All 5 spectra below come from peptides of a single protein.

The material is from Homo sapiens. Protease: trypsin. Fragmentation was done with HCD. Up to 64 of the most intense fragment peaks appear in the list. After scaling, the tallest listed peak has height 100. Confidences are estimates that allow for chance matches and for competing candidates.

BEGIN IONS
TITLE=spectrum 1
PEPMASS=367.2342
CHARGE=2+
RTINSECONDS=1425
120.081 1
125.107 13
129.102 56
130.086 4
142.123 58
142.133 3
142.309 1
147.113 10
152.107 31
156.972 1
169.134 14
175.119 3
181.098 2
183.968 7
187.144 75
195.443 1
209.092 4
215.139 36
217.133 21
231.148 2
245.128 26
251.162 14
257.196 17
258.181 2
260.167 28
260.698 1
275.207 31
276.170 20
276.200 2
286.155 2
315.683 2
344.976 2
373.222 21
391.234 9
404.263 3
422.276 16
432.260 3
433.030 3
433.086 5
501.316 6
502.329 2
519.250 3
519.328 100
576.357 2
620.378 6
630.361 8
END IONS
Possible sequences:
- LTPFKK 0.99
Fragment annotation: 120.081 Imm-F; 129.102 y1-H2O; 130.086 y1-NH3; 147.113 y1; 187.144 a2; 215.139 b2; 217.133 PF-CO internal; 245.128 PF internal; 257.196 y2-H2O; 258.181 y2-NH3; 260.167 y4++; 275.207 y2; 276.170 FK internal; 373.222 PFK internal; 404.263 y3-H2O; 422.276 y3; 501.316 y4-H2O; 519.328 y4; 620.378 y5

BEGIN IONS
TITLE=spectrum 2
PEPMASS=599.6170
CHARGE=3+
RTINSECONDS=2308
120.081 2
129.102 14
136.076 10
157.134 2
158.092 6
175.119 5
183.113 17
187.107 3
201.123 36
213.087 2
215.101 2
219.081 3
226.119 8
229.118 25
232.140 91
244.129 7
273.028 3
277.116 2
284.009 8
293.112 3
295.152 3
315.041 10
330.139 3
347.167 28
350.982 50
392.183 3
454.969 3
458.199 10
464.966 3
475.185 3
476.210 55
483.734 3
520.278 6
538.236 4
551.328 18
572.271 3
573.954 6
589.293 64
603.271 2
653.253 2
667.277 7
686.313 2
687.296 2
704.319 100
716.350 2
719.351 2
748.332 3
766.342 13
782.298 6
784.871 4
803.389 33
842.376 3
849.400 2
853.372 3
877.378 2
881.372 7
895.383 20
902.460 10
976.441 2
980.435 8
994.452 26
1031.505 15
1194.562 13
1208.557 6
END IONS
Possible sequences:
- IDMDKYEVVDIEDGR 0.99
Fragment annotation: 136.076 Imm-Y; 158.092 y1-NH3; 175.119 y1; 187.107 VD-CO internal; 201.123 a2; 215.101 VD internal; 229.118 b2; 232.140 y2; 244.129 DK internal; 293.112 YE internal; 295.152 y5++; 330.139 y3-NH3; 347.167 y3; 392.183 YEV internal; 458.199 y4-H2O; 475.185 b4; 476.210 y4; 520.278 KYEV internal; 538.236 MDKY internal; 572.271 y5-NH3; 589.293 y5; 686.313 y6-H2O; 687.296 y6-NH3; 704.319 y6; 719.351 y12++; 748.332 b6-H2O; 766.342 b6; 784.871 y13++; 803.389 y7; 842.376 y14++; 877.378 b7-H2O; 895.383 b7; 902.460 y8; 976.441 b8-H2O; 994.452 b8; 1031.505 y9; 1194.562 y10; 1208.557 b10

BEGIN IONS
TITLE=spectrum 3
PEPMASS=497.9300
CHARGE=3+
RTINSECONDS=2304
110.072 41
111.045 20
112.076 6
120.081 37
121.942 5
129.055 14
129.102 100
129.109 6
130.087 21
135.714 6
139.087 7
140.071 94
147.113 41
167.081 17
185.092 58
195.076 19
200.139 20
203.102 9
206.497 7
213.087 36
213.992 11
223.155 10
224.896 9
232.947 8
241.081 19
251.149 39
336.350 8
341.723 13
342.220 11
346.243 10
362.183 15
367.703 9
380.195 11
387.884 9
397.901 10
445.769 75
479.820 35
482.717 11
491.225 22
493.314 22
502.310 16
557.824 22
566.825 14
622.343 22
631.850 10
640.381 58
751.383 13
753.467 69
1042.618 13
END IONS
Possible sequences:
- ETEEIHLFFAKK 0.90
Fragment annotation: 110.072 Imm-H; 120.081 Imm-F; 129.102 y1-H2O; 130.087 y1-NH3; 147.113 y1; 200.139 AK internal; 203.102 a2; 213.087 b2-H2O; 223.155 IH-CO internal; 251.149 IH internal; 346.243 y3; 362.183 EIH-H2O internal; 380.195 EIH internal; 445.769 y7++; 493.314 y4; 502.310 y8++; 557.824 y9-H2O++; 566.825 y9++; 622.343 y10-H2O++; 640.381 y5; 753.467 y6

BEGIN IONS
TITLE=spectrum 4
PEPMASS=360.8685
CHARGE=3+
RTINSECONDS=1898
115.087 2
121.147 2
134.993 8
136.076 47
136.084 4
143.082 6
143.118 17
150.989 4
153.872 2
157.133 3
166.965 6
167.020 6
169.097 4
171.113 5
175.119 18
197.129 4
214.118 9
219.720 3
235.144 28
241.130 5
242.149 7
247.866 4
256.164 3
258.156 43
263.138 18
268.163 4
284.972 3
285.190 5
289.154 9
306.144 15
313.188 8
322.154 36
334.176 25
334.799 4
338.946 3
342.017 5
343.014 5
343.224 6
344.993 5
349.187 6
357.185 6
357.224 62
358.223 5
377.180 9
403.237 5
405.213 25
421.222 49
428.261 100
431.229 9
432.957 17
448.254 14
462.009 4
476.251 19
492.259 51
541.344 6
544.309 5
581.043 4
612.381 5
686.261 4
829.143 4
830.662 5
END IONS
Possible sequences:
- YVAAALAVM(ox)R 0.99
Fragment annotation: 136.076 Imm-Y; 175.119 y1; 214.118 AAA internal; 235.144 a2; 242.149 VAA internal; 256.164 AAL internal; 258.156 y2-CH4SO; 263.138 b2; 313.188 VAAA internal; 322.154 y2; 334.176 b3; 357.224 y3-CH4SO; 405.213 b4; 421.222 y3; 428.261 y4-CH4SO; 431.229 LAVM(ox) internal; 448.254 a5; 476.251 b5; 492.259 y4; 541.344 y5-CH4SO; 612.381 y6-CH4SO

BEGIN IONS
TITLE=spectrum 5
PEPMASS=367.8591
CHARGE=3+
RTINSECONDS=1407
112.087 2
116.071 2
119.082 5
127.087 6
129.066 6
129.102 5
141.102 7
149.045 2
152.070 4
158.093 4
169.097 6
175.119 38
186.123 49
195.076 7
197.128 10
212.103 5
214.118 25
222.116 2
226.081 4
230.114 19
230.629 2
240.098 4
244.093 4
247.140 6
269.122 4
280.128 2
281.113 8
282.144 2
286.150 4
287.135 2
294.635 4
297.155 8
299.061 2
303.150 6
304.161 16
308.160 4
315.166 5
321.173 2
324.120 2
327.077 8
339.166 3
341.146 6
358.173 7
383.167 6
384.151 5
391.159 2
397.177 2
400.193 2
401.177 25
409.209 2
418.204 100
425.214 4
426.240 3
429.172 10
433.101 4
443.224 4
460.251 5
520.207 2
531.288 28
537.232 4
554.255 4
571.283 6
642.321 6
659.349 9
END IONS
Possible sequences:
- NVTQQINER 0.99
Fragment annotation: 112.087 Imm-R-NH3; 158.093 y1-NH3; 175.119 y1; 186.123 a2; 212.103 TQ-H2O internal; 214.118 b2; 226.081 NE-H2O internal; 230.114 TQ internal; 244.093 NE internal; 286.150 y2-H2O; 287.135 y2-NH3; 297.155 b3-H2O; 304.161 y2; 315.166 b3; 321.173 y5-H2O++; 358.173 TQQ internal; 400.193 y3-H2O; 401.177 y3-NH3; 418.204 y3; 425.214 b4-H2O; 443.224 b4; 531.288 y4; 554.255 b5-NH3; 571.283 b5; 642.321 y5-NH3; 659.349 y5

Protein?
Rho guanine nucleotide exchange factor 9 (ARHGEF9, O43307).

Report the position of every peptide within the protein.
YVAAALAVMR (269-278), NVTQQINER (279-287), IDMDKYEVVDIEDGR (366-380), ETEEIHLFFAKK (398-409), LTPFKK (511-516).

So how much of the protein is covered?
They cover 52 of 516 residues (10%).